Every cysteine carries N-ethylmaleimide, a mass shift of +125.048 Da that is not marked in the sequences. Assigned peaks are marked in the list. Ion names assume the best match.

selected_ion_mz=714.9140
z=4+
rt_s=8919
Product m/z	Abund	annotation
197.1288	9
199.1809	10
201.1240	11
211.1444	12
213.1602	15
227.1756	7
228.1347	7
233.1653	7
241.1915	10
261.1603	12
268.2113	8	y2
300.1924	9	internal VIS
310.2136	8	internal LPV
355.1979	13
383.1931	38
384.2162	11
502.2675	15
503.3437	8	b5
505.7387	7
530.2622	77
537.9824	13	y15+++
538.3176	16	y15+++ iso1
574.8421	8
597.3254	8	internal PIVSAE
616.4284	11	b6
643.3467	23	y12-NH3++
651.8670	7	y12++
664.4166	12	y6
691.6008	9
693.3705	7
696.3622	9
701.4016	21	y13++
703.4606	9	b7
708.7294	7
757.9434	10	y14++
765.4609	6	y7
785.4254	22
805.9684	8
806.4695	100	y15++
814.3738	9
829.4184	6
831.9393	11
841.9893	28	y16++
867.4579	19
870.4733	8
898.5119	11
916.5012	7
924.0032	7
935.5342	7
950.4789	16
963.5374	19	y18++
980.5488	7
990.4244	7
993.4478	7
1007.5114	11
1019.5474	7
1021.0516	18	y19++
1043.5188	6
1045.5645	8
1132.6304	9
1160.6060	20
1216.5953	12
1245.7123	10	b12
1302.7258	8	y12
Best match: GK[Label:13C(6)15N(2)]LPVISIDGWAPIVSAENK[Label:13C(6)15N(2)]TPLGELK[Label:13C(6)15N(2)] [high, 99%]
Modifications: a heavy SILAC label on K2, a heavy SILAC label on K20 and a heavy SILAC label on K27
Formula: C112[13C]18H214N26[15N]6O38
Calculated mass: 2855.6223 Da
Backbone bonds with an ion: 13 of 26
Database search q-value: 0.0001
Measured neutral mass: 2855.627 Da
Residues whose order the peaks leave open: G1-V5, G10-W11, S16-K20, P22-E25, L26-K27

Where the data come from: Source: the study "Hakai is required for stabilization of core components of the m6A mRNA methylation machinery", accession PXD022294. The biological source of the sample is Drosophila melanogaster. Sample conditions: strain: S2R+; material: cells; silac mix: Hakai knockdown (heavy) vs lacZ control knockdown (light), forward. Protein cleavage by trypsin. Mass spectrometer: Q Exactive Plus. Fragmentation method: HCD.